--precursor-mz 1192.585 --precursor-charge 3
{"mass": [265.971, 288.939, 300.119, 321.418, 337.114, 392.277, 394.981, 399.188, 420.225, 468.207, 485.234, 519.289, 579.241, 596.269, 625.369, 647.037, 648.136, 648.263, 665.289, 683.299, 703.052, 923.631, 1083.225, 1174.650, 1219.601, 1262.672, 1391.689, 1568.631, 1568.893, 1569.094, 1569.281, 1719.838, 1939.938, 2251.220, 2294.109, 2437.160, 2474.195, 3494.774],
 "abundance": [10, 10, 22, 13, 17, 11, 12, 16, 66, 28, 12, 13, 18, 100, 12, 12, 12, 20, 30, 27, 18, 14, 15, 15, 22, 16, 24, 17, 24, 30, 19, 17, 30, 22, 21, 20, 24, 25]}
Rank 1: [Gln->pyro-Glu]-QLENQSITELPSDVVFEC[Carbamidomethyl]ELSRPGMTLVWSK
Confidence: good, 90%
Lower-ranked matches: none found
Modified residues: cyclisation to pyroglutamate on the N-terminus and carbamidomethylation on C18 | Elemental formula: C157H247N39O52S2 | Cleavages seen: 8 of 30 | From protein: Titin (A0A5K4F423) | Protein positions: 2574-2604 | Measured neutral mass: 3574.733 Da | Order not shown by the fragments: Q1-N4, I7-L10, P11-V15, F16-S21, R22-L27, W29-K31
Marked peaks: 300.119 is PSD internal, 399.188 is PSDV internal, 420.225 is y3, 468.207 is b4, 485.234 is LENQ internal, 519.289 is y4, 579.241 is b5-NH3, 596.269 is b5, 665.289 is b6-H2O, 683.299 is b6, 1174.650 is y10, 1219.601 is b11-NH3, 1939.938 is y16, 2437.160 is y21

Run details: The sample was prepared from Schistosoma mansoni. Sample conditions: material: esophageal fragment; time: adult, 45 days after mouse infection. Protease used: trypsin.